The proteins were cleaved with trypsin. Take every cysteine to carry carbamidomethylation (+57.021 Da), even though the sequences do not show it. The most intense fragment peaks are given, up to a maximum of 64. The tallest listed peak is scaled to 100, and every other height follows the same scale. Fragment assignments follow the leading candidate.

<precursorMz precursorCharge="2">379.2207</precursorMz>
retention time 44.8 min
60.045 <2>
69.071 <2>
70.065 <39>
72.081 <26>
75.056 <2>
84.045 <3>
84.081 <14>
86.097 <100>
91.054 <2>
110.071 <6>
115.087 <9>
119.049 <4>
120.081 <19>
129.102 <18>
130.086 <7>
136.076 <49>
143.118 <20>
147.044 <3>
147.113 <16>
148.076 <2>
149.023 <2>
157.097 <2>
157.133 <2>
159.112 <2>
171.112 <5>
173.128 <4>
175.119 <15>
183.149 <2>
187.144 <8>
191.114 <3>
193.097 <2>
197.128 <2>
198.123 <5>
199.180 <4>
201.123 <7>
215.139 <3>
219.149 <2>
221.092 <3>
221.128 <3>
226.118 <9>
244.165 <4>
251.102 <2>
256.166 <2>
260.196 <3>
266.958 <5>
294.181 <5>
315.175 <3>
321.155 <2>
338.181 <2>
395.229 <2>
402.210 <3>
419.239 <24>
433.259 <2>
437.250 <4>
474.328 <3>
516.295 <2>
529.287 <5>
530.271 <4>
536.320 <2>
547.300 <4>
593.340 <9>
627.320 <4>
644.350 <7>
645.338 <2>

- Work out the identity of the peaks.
  175.119 is y_1+ +R | 419.239 is y_3+ +FP | 516.295 is y_4+ +P | 644.350 is y_6+ +GA | 171.112 is b_2+ +IG | 402.210 is y_3-NH3+ | 627.320 is y_6-NH3+ | 143.118 is a_2+ | 226.118 is internal GAP | 70.065 is imm. P | 86.097 is imm. L/I | 120.081 is imm. F

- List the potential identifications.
  IGAPFPR
ID confidence: near certain, 98%